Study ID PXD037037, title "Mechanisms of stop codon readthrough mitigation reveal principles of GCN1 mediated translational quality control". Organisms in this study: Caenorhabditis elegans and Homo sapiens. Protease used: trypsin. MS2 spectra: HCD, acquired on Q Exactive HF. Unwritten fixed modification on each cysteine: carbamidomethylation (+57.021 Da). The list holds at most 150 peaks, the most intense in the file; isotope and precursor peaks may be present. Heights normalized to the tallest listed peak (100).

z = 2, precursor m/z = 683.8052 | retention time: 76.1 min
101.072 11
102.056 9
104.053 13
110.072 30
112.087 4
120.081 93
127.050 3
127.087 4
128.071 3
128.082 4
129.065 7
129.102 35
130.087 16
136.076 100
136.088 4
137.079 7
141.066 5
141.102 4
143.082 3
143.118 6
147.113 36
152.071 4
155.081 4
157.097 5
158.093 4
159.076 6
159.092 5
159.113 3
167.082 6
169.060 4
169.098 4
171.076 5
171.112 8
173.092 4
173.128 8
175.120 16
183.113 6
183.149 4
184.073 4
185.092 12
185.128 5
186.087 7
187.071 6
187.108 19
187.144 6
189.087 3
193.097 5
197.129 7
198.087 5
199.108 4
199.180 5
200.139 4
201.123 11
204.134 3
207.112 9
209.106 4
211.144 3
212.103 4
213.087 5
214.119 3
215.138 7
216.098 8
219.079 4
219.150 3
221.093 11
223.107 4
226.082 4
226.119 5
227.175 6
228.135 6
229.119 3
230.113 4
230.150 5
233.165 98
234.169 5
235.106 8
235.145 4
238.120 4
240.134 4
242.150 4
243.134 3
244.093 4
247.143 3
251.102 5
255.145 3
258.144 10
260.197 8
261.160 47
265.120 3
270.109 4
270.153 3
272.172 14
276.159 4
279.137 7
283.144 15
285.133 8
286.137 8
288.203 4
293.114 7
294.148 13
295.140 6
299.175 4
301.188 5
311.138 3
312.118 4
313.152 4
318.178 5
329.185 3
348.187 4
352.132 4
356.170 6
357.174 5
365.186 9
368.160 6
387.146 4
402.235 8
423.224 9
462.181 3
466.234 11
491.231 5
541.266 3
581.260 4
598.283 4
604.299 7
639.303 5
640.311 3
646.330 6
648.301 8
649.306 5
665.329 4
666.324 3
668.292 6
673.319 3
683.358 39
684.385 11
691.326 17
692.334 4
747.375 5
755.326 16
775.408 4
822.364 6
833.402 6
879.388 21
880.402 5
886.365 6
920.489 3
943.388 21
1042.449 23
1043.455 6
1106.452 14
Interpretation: LFYGMSSDTAM(+15.99)K - very high
Modified residues: oxidation on M11; Chemical formula: C59H91N13O20S2; Mass error: +1.0 ppm; Matched intensity: 51%; Backbone bonds with an ion: 10 of 11; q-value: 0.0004; Source protein: GMP reductase (gmpr-1, O16294); Protein positions: 266-277; Measured neutral mass: 1365.596 Da
Labelled peaks:
147.113	y1
294.148	y2
365.186	y3
466.234	y4
581.260	y5
668.292	y6
755.326	y7
886.365	y8
943.388	y9
1106.452	y10
261.160	b2
129.102	y1-H2O
130.087	y1-NH3
230.150	y2-CH4SO
301.188	y3-CH4SO
402.235	y4-CH4SO
691.326	y7-CH4SO
822.364	y8-CH4SO
879.388	y9-CH4SO
1042.449	y10-CH4SO
233.165	a2
155.081	int TA-H2O
173.092	int TA
193.097	int YG-CO
219.079	int MS
221.093	int YG
283.144	int FY-CO
311.138	int FY
352.132	int YGM
368.160	int FYG
104.053	M immonium
120.081	F immonium
136.076	Y immonium
137.079	Y immonium isotope
234.169	a2 isotope
692.334	y7-CH4SO isotope
1043.455	y10-CH4SO isotope